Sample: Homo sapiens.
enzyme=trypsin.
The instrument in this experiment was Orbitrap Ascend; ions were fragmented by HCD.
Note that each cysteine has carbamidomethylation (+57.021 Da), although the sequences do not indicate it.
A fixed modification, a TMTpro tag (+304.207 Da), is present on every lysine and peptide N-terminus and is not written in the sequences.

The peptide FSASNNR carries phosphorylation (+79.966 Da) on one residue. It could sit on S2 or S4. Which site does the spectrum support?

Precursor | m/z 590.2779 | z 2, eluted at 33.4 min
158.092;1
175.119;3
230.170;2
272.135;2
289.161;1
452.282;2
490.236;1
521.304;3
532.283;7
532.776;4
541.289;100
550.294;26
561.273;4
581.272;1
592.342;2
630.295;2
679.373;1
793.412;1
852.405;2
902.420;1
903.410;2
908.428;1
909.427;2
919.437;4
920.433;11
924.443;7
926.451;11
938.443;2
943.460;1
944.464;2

What is seen for y4 at 490.236 and y5 at 561.273 fits S2 and does not fit S4. S2 bears the modification, and the peptide is FS[Phospho]ASNNR.

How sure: 0.99
Marked peaks: y1-17 (158.092), y1 (175.119), y2-17 (272.135), y2 (289.161), b1 (452.282), y4 (490.236), b2-98 (521.304), precursor-98(2+) (541.289), y5 (561.273), precursor-18(2+) (581.272), b3-98 (592.342), y6-98 (630.295), b4-98 (679.373), b5-98 (793.412)